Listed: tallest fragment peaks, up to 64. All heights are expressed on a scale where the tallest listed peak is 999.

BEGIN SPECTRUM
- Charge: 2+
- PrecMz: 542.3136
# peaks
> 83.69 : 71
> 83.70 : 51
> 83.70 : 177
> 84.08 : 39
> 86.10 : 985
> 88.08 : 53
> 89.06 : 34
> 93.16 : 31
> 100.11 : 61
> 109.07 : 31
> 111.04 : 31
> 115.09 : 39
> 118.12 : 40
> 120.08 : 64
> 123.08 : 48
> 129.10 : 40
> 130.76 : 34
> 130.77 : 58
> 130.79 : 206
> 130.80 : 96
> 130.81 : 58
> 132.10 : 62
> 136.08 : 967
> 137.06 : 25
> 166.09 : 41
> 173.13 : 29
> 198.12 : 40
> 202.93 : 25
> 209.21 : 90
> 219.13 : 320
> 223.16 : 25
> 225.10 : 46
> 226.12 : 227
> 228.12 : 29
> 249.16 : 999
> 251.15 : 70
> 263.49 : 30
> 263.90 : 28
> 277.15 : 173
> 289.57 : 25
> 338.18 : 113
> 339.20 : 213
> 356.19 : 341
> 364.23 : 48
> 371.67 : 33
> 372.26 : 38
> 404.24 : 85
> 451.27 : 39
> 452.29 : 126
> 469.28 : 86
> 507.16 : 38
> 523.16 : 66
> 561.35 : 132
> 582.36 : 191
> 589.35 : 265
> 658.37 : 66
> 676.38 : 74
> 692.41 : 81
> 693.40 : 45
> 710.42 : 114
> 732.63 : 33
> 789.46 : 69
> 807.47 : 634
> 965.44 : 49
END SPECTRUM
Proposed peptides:
* YLPQISHLL	0.99
Mods: none; Formula: C52H82N12O13; Precursor mass error: +0.2 ppm; Explained intensity: 69%; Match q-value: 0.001; Protein: AarF domain-containing protein kinase 1 (ADCK1, Q86TW2); Protein positions: 420-428; Residues the ladder does not order: Y1-L2, S6-L8
Peak labels: 132.10 [y1 +L] | 469.28 [y4 +SHL] | 582.36 [y5 +I] | 710.42 [y6 +Q] | 807.47 [y7 +P] | 404.24 [y7++] | 277.15 [b2 +YL] | 364.23 [y3-H2O] | 451.27 [y4-H2O] | 692.41 [y6-H2O] | 693.40 [y6-NH3] | 789.46 [y7-H2O] | 356.19 [b3-H2O] | 249.16 [a2] | 198.12 [int(PQ-CO)] | 223.16 [int(HL-CO)] | 225.10 [int(SH)] | 226.12 [int(PQ)] | 251.15 [int(HL)] | 338.18 [int(ISH)] | 339.20 [int(LPQ)] | 452.29 [int(LPQI)] | 676.38 [int(PQISHL)] | 86.10 [imm(L/I)] | 136.08 [imm(Y)]

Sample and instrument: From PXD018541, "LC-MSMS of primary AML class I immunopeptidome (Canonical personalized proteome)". Sample species: Homo sapiens. Sample details: material: leukemic blasts; clinical group: acute myeloid leukemia; extract: MHC class I peptides. No protease step here; the peptides were measured undigested. Instrument = Q Exactive HF.